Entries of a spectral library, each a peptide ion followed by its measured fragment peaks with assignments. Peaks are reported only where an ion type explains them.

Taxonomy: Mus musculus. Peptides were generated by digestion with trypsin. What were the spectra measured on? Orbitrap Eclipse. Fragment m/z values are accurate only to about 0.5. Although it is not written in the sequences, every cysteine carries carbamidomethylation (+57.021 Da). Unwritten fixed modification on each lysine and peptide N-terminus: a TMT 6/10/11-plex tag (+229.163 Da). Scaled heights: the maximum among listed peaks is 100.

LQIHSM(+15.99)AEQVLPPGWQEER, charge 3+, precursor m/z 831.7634
304.1(18.0) [y2+]
315.2(24.3) [a1+]
343.3(52.5) [b1+]
361.3(31.1) [b4++]
404.8(40.2) [b5++]
416.2(13.7) [y3-NH3+]
471.3(39.5) [b2+]
478.5(58.2) [b6++]
499.9(27.7) [y8++]
513.7(22.4) [b7++]
556.3(24.6) [y9++]
578.5(52.5) [b8++]
584.4(62.6) [b3+]
642.2(20.5) [b9++]
721.5(27.9) [b4+]
722.3(8.9) [b4+ M+1]
734.5(7.9) [y12++]
748.7(8.4) [b11++]
804.4(20.0) [y6+]
805.3(8.8) [y6+ M+1]
808.5(16.3) [b5+]
809.4(9.8) [b5+ M+1]
901.5(44.7) [y7+]
902.4(23.7) [y7+ M+1]
938.5(7.3) [b6-NH3+]
981.4(12.9) [y8-NH3+]
982.3(8.9) [y8-NH3+ M+1]
998.5(100.0) [y8+]
999.4(57.2) [y8+ M+1]
1093.5(3.7) [y9-H2O+]
1111.6(22.8) [y9+]
1112.5(18.2) [y9+ M+1]
1155.7(4.5) [b8+]
1156.6(2.9) [b8+ M+1]
1210.6(9.2) [y10+]
1283.7(2.1) [b9+]
1320.7(5.4) [y11-H2O+]
1338.7(4.1) [y11+]
1339.6(2.8) [y11+ M+1]
1382.7(2.7) [b10+]
Est. probability: 99%

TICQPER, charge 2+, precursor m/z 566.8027
287.2(20.0) [y2-NH3+]
331.2(35.3) [b1+]
384.2(57.3) [y3-NH3+]
401.2(21.6) [y3+]
416.4(9.5) [a2+]
426.3(5.6) [b2-H2O+]
444.3(44.4) [b2+]
529.2(8.6) [y4+]
558.1(34.4) [p-H2O++]
576.3(13.1) [a3+]
604.3(54.9) [b3+]
605.4(5.3) [b3+ M+1]
689.3(24.9) [y5+]
732.5(100.0) [b4+]
802.3(31.9) [y6+]
829.4(3.3) [b5+]
930.5(18.8) [a6+]
958.4(48.4) [b6+]
Est. probability: 99%

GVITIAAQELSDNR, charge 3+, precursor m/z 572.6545
272.1(7.2) [y2-NH3+]
289.1(53.8) [y2+]
357.2(9.0) [b5++]
386.3(17.4) [b2+]
392.8(17.8) [b6++]
404.2(6.7) [y3+]
422.2(8.2) [y7-H2O++]
471.3(6.6) [a3+]
491.3(24.3) [y4+]
499.4(26.9) [b3+]
582.4(41.1) [b4-H2O+]
583.4(8.2) [b4-H2O+ M+1]
600.6(100.0) [b4+ or y11-H2O++]
604.3(34.1) [y5+]
605.3(8.4) [y5+ M+1]
685.4(9.0) [a5+]
695.4(9.3) [b5-H2O+]
713.5(41.0) [b5+]
733.4(40.1) [y6+]
734.4(8.6) [y6+ M+1]
784.4(40.0) [b6+]
785.4(12.2) [b6+ M+1]
844.4(12.0) [y7-NH3+]
845.4(4.9) [y7-NH3+ M+1]
855.5(15.0) [b7+]
856.5(5.4) [b7+ M+1]
861.4(15.7) [y7+]
862.3(5.7) [y7+ M+1]
915.4(2.4) [y8-NH3+]
932.4(19.0) [y8+]
933.4(5.4) [y8+ M+1]
983.6(2.8) [b8+]
986.5(5.3) [y9-NH3+]
987.5(2.4) [y9-NH3+ M+1]
1003.4(12.6) [y9+]
1004.4(3.4) [y9+ M+1]
1112.6(3.2) [b9+]
Est. probability: 99%

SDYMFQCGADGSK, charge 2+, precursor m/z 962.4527
289.2(18.7) [a1+]
317.3(36.3) [b1+]
376.3(15.1) [y1+]
414.2(5.5) [b2-H2O+]
432.3(100.0) [b2+]
433.3(10.9) [b2+ M+1]
463.3(6.9) [y2+]
520.4(47.7) [y3+]
521.3(2.6) [y3+ M+1]
567.3(17.1) [a3+]
595.4(39.7) [b3+]
596.4(3.2) [b3+ M+1]
635.4(8.7) [y4+]
698.3(14.8) [a4+]
706.5(3.9) [y5+]
726.4(40.3) [b4+]
763.5(10.0) [y6+]
845.3(12.0) [a5+]
873.4(13.4) [b5+]
874.6(2.7) [b5+ M+1]
923.4(9.0) [y7+]
973.5(3.9) [a6+]
983.5(1.4) [b6-H2O+]
1001.5(11.9) [b6+]
1034.5(5.6) [y8-NH3+]
1051.5(3.1) [y8+]
1133.5(3.1) [a7+]
1161.6(3.2) [b7+]
1198.6(5.4) [y9+]
1218.5(3.6) [b8+]
1329.6(2.2) [y10+]
Est. probability: 99%

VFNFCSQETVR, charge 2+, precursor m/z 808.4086
257.1(17.1) [y2-NH3+]
274.1(16.2) [y2+]
301.3(91.6) [a1+]
329.2(100.0) [b1+]
375.2(31.1) [y3+]
448.4(14.1) [a2+]
476.3(51.3) [b2+]
477.2(9.1) [b2+ M+1]
562.3(17.2) [a3+]
590.3(69.3) [b3+]
632.4(6.0) [y5+]
701.4(9.0) [y6-H2O+]
709.4(34.0) [a4+]
737.3(28.2) [b4+]
738.4(5.6) [b4+ M+1]
799.5(9.7) [p-H2O++]
897.4(32.2) [b5+]
898.4(7.0) [b5+ M+1]
966.4(10.9) [b6-H2O+]
984.4(23.9) [b6+]
985.3(4.9) [b6+ M+1]
1026.5(24.1) [y8+]
1112.5(16.4) [b7+]
1140.5(29.0) [y9+]
1241.5(23.8) [b8+]
1287.5(41.7) [y10+]
1324.6(6.3) [b9-H2O+]
1342.6(11.9) [b9+]
Est. probability: 99%